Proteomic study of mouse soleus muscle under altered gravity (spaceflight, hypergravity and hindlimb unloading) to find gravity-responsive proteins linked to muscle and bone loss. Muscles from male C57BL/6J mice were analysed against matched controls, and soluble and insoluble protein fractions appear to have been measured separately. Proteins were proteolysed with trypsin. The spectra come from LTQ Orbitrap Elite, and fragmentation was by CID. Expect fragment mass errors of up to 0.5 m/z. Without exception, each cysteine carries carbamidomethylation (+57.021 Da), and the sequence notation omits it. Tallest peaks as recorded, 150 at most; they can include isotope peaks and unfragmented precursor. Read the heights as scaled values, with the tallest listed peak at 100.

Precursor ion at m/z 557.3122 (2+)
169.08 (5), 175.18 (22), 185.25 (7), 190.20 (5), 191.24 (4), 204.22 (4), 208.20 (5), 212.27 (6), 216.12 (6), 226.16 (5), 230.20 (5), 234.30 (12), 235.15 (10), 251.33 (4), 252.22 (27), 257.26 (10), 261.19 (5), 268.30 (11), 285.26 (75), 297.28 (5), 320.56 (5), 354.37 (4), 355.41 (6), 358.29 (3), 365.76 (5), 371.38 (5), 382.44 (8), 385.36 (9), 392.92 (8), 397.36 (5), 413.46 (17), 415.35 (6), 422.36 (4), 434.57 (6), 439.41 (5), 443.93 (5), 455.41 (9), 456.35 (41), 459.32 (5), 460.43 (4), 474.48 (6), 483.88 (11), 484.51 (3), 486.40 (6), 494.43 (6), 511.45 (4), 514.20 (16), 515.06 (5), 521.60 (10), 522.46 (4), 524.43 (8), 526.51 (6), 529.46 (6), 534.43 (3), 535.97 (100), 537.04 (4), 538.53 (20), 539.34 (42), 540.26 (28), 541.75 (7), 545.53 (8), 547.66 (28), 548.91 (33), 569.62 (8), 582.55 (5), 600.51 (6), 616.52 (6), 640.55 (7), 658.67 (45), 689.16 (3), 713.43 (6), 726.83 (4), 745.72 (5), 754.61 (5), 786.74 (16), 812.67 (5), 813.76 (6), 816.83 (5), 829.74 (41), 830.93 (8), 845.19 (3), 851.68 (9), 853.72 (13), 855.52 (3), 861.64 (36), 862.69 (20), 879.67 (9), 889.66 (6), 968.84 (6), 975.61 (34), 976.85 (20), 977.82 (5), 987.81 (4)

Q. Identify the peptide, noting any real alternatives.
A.
1. FHK(carb)IANVNK - 0.90

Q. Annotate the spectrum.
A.
b2: 285.26
y6: 658.67
b3: 456.35
y7: 829.74
b7: 853.72
a2: 257.26
y7 iso1: 830.93
y5: 545.53
b4: 569.62
y4: 474.48
b6: 754.61
y7-NH3: 812.67
b3-NH3: 439.41